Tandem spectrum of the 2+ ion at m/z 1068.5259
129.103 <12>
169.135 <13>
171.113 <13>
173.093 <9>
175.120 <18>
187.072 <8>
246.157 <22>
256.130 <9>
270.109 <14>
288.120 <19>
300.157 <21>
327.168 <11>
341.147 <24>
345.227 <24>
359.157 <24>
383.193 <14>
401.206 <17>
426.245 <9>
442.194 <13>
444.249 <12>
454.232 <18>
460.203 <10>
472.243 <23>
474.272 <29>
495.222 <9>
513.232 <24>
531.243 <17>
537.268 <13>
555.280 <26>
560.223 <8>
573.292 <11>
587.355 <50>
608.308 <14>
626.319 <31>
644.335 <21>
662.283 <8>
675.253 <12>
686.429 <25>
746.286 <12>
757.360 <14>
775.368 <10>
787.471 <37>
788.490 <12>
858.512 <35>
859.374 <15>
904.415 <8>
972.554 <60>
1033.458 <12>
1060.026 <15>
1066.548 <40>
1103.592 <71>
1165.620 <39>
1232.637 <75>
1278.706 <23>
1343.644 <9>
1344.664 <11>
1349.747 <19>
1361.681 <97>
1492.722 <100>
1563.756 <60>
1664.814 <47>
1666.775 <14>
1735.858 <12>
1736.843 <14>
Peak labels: 171.113 -> b2+, 173.093 -> internal TA, 175.120 -> y1+, 187.072 -> internal GE, 246.157 -> y2+, 270.109 -> internal GET-H2O, 288.120 -> internal GET, 300.157 -> b3+, 345.227 -> y3+, 359.157 -> internal GETA, 383.193 -> b4-H2O+, 401.206 -> b4+, 444.249 -> a5+, 454.232 -> b5-H2O+, 472.243 -> b5+, 474.272 -> y4+, 555.280 -> b6-H2O+, 573.292 -> b6+, 587.355 -> y5+, 608.308 -> y11-NH3++, 626.319 -> b7-H2O+, 644.335 -> b7+, 686.429 -> y6+, 757.360 -> b8-H2O+, 775.368 -> b8+, 787.471 -> y7+, 858.512 -> y8+, 904.415 -> b9+, 972.554 -> y9+, 1033.458 -> b10+, 1103.592 -> y10+, 1232.637 -> y11+, 1344.664 -> y12-NH3+, 1361.681 -> y12+, 1492.722 -> y13+, 1563.756 -> y14+, 1664.814 -> y15+, 1735.858 -> y16+
Peptide call: IGETATAMEEMNATVLEVAR (prob. 65%); else VAETATAMEEMNATVLEVAR (prob. 25%)
Neutral mass: 2135.037 Da

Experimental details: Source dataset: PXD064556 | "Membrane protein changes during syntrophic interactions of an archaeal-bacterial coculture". The study covers Nitratidesulfovibrio vulgaris str. Hildenborough and Methanococcus maripaludis S2. Sample details: material: whole cells; medium: CCMA medium, anaerobic, 37 °C; time: stationary phase. Digested with trypsin. The measurements used Orbitrap Exploris 480 as the mass spectrometer and HCD for fragmentation.